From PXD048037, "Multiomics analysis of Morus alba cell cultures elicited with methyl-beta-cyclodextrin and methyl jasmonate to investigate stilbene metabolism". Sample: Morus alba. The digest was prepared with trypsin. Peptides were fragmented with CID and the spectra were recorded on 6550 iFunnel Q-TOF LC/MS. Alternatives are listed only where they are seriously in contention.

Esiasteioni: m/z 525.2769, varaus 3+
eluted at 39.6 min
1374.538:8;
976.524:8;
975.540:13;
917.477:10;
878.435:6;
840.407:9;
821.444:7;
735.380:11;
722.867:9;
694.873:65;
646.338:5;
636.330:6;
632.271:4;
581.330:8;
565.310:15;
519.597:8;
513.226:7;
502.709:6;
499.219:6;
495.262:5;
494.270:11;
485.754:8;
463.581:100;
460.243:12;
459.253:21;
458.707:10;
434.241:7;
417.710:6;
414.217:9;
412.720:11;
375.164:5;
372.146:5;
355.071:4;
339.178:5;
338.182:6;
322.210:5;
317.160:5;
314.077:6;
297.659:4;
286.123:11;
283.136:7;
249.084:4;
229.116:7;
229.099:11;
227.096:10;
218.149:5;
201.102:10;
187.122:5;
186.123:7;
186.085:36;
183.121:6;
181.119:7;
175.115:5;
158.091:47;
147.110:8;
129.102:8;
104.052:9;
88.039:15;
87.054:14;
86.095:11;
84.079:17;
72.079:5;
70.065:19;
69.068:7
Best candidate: NAPMGKPEIAAGVYR
Assignment confidence: fairly high
Other candidates: none found
PTMs: none
Error: +0.4 ppm
Intensity explained: 52%
Cleavages seen: 6 of 14
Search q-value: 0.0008
Protein match: PB1 domain-containing protein (L484_017330, W9RRN1)
Neutral mass: 1572.809 Da
Residues whose order the peaks leave open: N1-A2, M4-K6, P7-A10, G12-V13, Y14-R15
Fragment matches: y13+++ = 463.581; y13++ = 694.873; a2+ = 158.091; b2+ = 186.085; imm P = 70.065; y5+ = 565.310; a1+ = 87.054; y9+ = 975.540; int PMG = 286.123; imm L/I = 86.095; y4+ = 494.270; int PMGK = 414.217; imm M = 104.052; parent-NH3+++ = 519.597; b3+ = 283.136; y2+ = 338.182; imm V = 72.079; y12++ = 646.338